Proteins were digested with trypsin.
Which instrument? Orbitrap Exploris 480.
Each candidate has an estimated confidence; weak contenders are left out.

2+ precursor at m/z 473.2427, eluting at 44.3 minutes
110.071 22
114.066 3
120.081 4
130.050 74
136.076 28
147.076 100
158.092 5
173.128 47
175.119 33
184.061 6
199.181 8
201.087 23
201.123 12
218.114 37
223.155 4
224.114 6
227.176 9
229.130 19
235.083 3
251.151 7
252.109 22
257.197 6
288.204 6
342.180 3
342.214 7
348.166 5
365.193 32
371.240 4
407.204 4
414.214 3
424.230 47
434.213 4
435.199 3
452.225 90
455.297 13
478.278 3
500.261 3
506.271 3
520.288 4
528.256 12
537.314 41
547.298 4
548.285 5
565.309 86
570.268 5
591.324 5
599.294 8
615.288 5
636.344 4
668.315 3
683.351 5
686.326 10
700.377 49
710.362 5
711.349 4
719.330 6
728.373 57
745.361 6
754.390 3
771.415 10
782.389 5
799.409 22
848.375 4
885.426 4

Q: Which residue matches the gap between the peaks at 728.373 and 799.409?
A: The residue matching the gap of 71.036 is alanine (A), residue mass 71.037.

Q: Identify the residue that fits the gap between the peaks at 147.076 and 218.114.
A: The peaks are 71.038 apart, matching alanine (A) with residue mass 71.037.

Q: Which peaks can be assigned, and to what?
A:
147.076 → y1 +Q
218.114 → y2 +A
745.361 → y6
201.123 → b2 +SL
452.225 → b4 +NH
565.309 → b5 +I
728.373 → b6 +Y
799.409 → b7 +A
130.050 → y1-17
201.087 → y2-17
434.213 → b4-18
435.199 → b4-17
547.298 → b5-18
548.285 → b5-17
710.362 → b6-18
711.349 → b6-17
782.389 → b7-17
173.128 → a2
424.230 → a4
537.314 → a5
700.377 → a6
771.415 → a7
223.155 → internal HI-28
224.114 → internal NH-28
251.151 → internal HI
252.109 → internal NH
365.193 → internal LNH
414.214 → internal HIY
478.278 → internal LNHI
528.256 → internal NHIY
110.071 → H immonium
136.076 → Y immonium

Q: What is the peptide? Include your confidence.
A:
1) SLNHIYAQ (confidence 0.98)

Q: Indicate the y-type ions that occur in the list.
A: y1, y2 and y6.

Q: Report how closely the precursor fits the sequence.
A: The expected m/z is 473.2431, making the error -0.8 ppm.